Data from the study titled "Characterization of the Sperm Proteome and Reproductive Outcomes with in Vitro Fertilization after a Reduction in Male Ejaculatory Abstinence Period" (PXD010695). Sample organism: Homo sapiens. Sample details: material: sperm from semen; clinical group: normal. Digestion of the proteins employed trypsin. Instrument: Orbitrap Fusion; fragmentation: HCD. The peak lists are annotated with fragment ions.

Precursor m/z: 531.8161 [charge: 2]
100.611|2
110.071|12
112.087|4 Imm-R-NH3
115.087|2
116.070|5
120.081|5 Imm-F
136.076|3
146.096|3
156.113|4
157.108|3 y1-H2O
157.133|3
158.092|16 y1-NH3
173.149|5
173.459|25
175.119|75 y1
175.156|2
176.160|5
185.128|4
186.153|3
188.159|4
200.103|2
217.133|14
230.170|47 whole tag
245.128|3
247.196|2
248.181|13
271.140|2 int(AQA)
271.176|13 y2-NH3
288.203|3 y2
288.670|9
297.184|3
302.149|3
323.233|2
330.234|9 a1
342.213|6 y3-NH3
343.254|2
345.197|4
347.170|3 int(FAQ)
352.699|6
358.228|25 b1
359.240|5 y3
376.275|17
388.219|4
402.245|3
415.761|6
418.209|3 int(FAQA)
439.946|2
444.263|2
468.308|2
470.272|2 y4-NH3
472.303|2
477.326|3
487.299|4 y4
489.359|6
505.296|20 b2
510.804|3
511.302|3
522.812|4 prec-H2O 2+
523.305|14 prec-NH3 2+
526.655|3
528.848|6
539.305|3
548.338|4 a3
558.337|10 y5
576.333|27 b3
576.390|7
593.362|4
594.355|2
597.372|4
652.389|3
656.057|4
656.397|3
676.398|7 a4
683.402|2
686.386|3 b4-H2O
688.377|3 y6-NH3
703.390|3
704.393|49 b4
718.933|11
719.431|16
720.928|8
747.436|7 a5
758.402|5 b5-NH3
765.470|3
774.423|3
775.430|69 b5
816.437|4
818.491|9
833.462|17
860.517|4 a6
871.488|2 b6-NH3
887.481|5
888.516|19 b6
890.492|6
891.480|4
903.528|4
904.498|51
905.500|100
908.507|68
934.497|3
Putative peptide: [TMT6plex]-QFAQALR [99%]
Theoretical neutral mass: 1061.6185 Da
Mass error: -0.8 ppm
Intensity explained: 46%
Bond coverage: 6 of 6
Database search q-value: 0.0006
From protein: 6-phosphofructo-2-kinase/fructose-2,6-bisphosphatase 2 (PFKFB2, O60825)
Observed mass: 1061.618 Da
Order taken from the database: none